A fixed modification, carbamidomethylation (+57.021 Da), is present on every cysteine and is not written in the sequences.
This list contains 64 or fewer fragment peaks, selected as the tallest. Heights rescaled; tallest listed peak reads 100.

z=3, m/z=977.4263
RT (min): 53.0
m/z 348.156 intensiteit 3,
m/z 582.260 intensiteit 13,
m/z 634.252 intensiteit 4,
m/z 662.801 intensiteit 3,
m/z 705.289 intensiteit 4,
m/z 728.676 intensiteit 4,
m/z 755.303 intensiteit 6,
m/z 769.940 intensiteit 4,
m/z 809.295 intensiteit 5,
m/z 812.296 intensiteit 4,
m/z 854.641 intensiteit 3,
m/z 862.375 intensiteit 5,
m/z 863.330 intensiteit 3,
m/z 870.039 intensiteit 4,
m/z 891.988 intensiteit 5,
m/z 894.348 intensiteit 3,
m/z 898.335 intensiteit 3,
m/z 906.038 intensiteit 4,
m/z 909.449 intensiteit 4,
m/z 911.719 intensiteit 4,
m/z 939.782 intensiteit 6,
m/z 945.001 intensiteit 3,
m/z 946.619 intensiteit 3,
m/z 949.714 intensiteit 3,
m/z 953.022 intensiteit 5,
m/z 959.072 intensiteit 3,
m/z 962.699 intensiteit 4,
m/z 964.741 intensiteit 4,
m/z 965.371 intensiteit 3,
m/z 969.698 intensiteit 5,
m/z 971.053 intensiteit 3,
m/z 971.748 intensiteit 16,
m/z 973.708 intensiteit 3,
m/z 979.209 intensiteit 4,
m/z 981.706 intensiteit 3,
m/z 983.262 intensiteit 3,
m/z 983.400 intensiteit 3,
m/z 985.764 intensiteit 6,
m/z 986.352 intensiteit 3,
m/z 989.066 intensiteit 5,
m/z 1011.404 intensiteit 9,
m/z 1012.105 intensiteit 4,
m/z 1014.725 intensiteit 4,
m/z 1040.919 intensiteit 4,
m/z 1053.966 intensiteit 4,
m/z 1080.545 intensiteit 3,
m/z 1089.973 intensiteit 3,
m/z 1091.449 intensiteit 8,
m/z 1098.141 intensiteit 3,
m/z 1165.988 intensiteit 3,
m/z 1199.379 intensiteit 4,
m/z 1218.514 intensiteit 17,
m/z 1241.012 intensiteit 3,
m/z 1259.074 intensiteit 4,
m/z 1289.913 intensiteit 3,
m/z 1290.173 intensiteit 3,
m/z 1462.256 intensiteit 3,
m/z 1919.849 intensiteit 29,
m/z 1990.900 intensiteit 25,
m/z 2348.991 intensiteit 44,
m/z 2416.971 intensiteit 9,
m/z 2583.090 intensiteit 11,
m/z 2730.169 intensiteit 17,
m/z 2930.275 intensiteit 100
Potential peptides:
- SLM[Oxidation]FSGDGEAPCCM[Oxidation]QDNYRPPQPLK - 90%
Theoretical neutral mass: 2929.2503 Da | Explained intensity: 38% | Bonds covered: 6 of 24 | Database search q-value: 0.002 | Residues whose order the peaks leave open: S1-L2, G6-E9, P11-K25
Ion assignments:
| m/z | ion |
|---|---|
| 1919.849 | y15 |
| 1990.900 | y16 |
| 2348.991 | y20 |
| 1218.514 | y21(2+) |
| 2583.090 | y22 |
| 2730.169 | y23 |
| 348.156 | b3 |
| 582.260 | b5 |
| 1011.404 | b10 |
| 1165.988 | y20-H2O(2+) |
| 971.748 | parent-NH3(3+) |

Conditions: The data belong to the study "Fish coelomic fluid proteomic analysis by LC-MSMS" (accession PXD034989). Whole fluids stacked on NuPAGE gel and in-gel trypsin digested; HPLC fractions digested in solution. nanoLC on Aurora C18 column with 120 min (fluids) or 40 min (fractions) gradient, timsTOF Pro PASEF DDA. Digestion: trypsin. Spectrometer: timsTOF Pro.